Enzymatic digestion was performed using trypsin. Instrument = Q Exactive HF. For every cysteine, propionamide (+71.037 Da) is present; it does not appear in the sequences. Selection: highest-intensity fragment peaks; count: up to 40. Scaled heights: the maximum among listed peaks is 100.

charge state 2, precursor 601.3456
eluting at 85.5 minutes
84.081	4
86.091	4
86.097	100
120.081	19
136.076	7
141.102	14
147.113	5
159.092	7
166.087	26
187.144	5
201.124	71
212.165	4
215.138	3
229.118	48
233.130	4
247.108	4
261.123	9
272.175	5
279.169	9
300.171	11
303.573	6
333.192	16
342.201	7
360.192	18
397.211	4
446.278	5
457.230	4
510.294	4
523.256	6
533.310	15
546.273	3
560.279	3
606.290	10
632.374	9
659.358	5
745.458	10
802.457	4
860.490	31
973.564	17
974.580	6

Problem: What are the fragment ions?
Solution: y1 +K (147.11), y2 +W (333.19), y3 +L (446.28), y4 +S (533.31), y5 +V (632.37), y6 +L (745.46), y7 +D (860.49), y8 +I (973.56), b2 +DL (229.12), b3 +I (342.20), b4 +D (457.23), a2 (201.12), LW-28 internal (272.18), LW internal (300.17), K-17 immonium (84.08), L/I immonium (86.10), W immonium (159.09)

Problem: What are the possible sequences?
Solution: DLIDLVSLWK - 99%